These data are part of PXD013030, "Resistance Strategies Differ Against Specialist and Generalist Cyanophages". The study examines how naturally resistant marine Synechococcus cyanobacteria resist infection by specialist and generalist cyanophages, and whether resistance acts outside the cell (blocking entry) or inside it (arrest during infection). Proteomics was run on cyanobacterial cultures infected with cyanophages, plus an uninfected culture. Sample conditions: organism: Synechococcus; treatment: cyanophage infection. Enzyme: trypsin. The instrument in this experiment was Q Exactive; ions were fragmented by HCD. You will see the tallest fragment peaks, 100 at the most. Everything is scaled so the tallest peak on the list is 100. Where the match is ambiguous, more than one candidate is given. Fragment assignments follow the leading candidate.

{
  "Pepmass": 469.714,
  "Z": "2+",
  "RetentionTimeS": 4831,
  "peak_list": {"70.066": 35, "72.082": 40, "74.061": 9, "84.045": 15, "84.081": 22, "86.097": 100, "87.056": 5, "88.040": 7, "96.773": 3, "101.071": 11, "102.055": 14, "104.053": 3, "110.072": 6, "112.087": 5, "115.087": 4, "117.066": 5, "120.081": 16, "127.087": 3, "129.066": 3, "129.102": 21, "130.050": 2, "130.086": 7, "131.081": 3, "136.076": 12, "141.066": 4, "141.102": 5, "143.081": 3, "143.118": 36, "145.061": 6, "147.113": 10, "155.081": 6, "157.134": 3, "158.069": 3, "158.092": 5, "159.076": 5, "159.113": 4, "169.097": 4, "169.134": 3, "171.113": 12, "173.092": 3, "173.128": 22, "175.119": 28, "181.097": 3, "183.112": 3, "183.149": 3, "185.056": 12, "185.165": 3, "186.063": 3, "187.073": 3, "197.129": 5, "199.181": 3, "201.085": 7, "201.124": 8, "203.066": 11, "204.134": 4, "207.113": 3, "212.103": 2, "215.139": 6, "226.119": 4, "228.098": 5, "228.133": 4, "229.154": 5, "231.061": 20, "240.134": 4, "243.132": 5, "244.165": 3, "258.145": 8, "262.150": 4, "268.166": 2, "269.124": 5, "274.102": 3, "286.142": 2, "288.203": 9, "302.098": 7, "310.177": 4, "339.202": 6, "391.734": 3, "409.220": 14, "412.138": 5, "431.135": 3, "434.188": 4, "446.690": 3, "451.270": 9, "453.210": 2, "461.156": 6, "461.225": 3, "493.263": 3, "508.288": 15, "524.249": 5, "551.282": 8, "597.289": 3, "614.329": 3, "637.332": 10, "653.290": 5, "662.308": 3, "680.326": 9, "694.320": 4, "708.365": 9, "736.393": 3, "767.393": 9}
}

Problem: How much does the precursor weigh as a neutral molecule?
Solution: 937.413 Da = 2 × (m/z − 1.00728).

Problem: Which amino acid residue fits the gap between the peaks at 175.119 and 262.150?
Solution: The residue mass of serine (S) is 87.032, which matches the gap of 87.031.

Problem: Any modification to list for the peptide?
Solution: No reportable modification.

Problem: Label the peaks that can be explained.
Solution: y1 175.12, y2 262.15, y3 409.22, y4 508.29, y5 637.33, y6 708.37, b2 231.06, b3 302.10, b4 431.14, y1-NH3 158.09, a1 88.04, a2 203.07, a3 274.10, imm(V) 72.08, imm(E-H2O) 84.05, imm(E) 102.06, imm(R-NH3) 112.09, imm(F) 120.08

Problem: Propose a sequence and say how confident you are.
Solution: DDAEVFSR
Confidence in the match: secure, 99%